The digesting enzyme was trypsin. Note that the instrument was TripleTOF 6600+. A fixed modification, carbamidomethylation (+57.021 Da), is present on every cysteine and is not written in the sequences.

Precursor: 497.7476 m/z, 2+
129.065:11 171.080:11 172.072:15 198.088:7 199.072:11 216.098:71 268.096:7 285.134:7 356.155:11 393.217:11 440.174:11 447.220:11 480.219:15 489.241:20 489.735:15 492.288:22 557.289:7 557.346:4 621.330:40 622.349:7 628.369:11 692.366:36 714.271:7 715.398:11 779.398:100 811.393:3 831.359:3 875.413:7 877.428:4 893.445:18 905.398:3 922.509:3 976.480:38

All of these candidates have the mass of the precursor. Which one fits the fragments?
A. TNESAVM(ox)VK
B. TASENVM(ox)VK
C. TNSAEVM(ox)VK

It's C: TNSAEVM(ox)VK. Looking at matched b and y ions, we get 6 for A, 4 for B and 8 for C.

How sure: 0.99
Fragment matches: {"198.09": "b2-18", "199.07": "b2-17", "216.10": "b2", "356.16": "b4-18", "393.22": "y3", "447.22": "y8^2", "489.24": "precursor-17^2", "492.29": "y4", "621.33": "y5", "628.37": "y6-64", "692.37": "y6", "715.40": "y7-64", "779.40": "y7", "831.36": "b8-17", "893.45": "y8"}